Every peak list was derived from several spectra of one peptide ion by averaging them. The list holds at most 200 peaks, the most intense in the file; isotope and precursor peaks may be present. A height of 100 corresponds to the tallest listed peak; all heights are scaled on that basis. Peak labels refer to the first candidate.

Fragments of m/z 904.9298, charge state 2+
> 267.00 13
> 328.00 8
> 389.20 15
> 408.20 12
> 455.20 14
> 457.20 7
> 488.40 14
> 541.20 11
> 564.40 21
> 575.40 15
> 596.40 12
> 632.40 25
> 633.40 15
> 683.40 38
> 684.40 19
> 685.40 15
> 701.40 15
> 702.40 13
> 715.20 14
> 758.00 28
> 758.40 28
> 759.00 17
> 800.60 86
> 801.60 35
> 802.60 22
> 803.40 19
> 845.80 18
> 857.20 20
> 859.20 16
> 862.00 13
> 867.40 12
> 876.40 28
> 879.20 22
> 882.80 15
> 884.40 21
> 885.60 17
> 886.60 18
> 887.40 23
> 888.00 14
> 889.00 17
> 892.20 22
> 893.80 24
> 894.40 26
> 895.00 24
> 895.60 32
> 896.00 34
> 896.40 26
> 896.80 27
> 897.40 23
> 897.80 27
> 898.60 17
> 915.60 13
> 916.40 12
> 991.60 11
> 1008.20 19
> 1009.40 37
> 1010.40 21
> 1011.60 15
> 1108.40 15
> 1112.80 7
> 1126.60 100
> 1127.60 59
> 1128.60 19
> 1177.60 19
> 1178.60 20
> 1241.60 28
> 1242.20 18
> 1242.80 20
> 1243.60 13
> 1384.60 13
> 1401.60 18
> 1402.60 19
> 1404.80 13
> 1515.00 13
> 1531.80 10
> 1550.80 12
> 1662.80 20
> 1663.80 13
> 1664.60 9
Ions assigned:
- 488.40: y4
- 575.40: y5 +S
- 632.40: y6 +G
- 800.60: y8 +PA
- 915.60: y9 +D
- 1126.60: y11 +PN
- 1241.60: y12 +D
- 1401.60: y13 +C[Carbamidomethyl]
- 701.40: y13++
- 758.00: y14++ +L
- 408.20: b3 +FFL
- 683.40: b5 +C[Carbamidomethyl]D
- 894.40: b7 +PN
- 1009.40: b8 +D
- 1177.60: b10 +PA
- 1662.80: b15
- 1384.60: y13-NH3
- 876.40: b7-H2O
- 896.00: precursor-H2O++
- 684.40: b5 M+1
- 801.60: y8 M+1
- 1010.40: b8 M+1
- 1127.60: y11 M+1
- 1402.60: y13 M+1
- 1663.80: b15 M+1
Rank 1: FFLC[Carbamidomethyl]DPNDPAGSEVIK, 0.99
PTMs: carbamidomethylation on C4
Cleavages seen: 10 of 15

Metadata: Source species: Danio rerio. Peptides were fragmented with CID. Expect fragment mass errors of up to 0.5 m/z.